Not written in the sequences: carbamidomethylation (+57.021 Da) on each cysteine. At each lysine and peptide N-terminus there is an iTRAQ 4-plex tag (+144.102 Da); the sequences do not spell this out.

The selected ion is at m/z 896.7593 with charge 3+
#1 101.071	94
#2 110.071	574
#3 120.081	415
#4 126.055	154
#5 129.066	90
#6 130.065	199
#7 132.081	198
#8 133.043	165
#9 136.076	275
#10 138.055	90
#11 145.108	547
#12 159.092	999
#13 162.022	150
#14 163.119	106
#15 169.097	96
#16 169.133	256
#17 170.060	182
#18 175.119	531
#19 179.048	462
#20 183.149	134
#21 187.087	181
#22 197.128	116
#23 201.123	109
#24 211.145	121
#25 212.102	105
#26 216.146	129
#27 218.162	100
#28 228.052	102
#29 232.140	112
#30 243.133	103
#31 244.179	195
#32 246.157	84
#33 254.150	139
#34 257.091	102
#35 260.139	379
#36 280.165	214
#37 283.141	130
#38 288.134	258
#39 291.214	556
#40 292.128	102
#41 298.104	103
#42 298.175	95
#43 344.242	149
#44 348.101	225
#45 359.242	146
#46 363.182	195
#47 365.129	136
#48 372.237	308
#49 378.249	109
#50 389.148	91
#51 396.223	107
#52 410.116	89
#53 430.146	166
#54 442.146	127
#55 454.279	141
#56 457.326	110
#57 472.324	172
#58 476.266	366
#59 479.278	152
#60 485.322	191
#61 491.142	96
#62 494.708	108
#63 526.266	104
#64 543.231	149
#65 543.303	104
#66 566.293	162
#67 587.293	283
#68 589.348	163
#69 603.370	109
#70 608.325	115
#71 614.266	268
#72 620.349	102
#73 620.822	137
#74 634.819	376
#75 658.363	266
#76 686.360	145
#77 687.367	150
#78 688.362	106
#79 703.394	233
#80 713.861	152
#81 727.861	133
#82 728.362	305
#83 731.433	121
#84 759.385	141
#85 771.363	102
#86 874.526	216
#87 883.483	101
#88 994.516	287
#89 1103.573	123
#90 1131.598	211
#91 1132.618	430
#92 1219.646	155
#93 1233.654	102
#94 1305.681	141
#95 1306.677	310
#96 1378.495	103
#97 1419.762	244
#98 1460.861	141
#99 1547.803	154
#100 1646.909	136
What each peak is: imm. Q = 101.071, imm. H = 110.071, imm. C(cam) = 133.043, imm. Y = 136.076, whole tag = 145.108, imm. W = 159.092, y1 = 179.048, b1 = 232.140, internal PVT-H2O = 280.165, internal PVT = 298.175, b2 = 363.182, y2 = 365.129, b3 = 476.266, internal NYQH = 543.231, b8²⁺ = 566.293, b4 = 589.348, b9²⁺ = 634.819, b5-NH3 = 686.360, b5 = 703.394, b10²⁺ = 727.861, b7 = 994.516
Candidate sequences:
1. SMLLNYQHHWIVDNMPVTWC: 0.99
Formula: C119[13C]3H178N31[15N]O31S3
Precursor mass error: -0.3 ppm
Matched intensity: 31%
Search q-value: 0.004
From protein: Transmembrane 9 superfamily member 2 (Tm9sf2, P58021)
Precursor neutral mass: 2687.256 Da
Specificity: one end was not made by the enzyme

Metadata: The sample was sourced from Mus musculus. Experimental condition: material: sperm; itraq mix: Cmtm4 knockout and wild type. Cleavage enzyme: trypsin. The peptides were measured on Q Exactive.